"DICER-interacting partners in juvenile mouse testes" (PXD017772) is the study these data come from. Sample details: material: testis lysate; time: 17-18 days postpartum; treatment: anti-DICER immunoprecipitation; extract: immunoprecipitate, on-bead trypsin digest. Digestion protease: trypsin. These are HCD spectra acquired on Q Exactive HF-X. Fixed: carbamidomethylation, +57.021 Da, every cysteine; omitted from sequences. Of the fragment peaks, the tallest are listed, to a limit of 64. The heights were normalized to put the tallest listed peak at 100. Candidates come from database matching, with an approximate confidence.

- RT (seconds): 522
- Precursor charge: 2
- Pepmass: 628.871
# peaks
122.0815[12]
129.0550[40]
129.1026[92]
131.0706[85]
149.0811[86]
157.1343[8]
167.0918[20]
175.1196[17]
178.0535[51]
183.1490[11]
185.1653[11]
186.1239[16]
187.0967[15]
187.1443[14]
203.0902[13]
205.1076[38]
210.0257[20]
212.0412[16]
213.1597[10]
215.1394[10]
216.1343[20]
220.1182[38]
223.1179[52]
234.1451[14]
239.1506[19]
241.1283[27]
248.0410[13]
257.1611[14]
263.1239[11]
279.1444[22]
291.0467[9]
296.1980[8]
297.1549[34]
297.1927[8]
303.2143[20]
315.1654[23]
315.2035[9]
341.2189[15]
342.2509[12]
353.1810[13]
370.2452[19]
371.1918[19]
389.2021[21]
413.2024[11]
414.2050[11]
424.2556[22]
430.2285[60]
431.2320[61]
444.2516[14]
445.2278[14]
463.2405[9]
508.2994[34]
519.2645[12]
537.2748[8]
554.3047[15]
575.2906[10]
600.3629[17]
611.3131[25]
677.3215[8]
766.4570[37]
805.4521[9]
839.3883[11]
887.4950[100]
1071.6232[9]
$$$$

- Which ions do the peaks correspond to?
  y8: 887.50
y2: 303.21
b4: 370.25
b3-H2O: 239.15
y11^2: 600.36
y1: 175.12
b2: 186.12
y8^2: 444.25
b3: 257.16
a4: 342.25
y10: 1071.62

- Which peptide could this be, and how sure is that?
  GKALPLSSAEKR
Confidence: 99%

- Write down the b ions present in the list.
  b2, b3 and b4.

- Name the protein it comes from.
  Endoribonuclease Dicer (Dicer1, Q8R418), residues 1009 to 1020.

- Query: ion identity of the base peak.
  m/z 887.4950 is labelled y8, which refers to the last 8 residues (PLSSAEKR), charge 1+.